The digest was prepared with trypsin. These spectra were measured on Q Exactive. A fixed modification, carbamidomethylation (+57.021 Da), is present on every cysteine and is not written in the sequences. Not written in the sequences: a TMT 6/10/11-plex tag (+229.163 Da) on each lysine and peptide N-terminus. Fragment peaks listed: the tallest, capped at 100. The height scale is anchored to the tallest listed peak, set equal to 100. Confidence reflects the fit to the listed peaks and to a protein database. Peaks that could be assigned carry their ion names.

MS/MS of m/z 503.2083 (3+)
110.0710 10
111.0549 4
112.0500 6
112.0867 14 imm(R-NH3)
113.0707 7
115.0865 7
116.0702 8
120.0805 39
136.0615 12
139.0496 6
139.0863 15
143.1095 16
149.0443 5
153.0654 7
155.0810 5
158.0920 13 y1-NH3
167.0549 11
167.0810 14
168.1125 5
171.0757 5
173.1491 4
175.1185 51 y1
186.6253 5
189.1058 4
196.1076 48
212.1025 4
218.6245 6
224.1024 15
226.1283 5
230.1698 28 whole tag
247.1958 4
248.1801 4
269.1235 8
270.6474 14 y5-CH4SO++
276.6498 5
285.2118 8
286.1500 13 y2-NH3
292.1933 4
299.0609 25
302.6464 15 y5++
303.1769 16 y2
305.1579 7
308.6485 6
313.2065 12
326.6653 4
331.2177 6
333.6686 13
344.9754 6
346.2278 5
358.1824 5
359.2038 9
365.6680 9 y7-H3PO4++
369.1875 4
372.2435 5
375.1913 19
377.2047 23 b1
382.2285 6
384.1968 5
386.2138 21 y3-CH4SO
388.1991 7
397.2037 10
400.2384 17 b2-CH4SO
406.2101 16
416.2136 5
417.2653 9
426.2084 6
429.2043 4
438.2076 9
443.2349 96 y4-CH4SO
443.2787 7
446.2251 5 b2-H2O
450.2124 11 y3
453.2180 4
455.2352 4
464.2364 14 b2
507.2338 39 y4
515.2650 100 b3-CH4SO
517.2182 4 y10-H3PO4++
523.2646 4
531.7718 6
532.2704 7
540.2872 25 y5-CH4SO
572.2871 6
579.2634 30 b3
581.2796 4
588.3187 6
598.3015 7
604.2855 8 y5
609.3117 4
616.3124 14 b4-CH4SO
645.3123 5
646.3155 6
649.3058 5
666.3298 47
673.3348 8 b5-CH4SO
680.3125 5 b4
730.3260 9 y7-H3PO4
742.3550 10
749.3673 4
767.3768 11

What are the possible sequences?
1) M(ox)SDTGS(ph)PGM(ox)QR (0.98)

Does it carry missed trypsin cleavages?
No, none.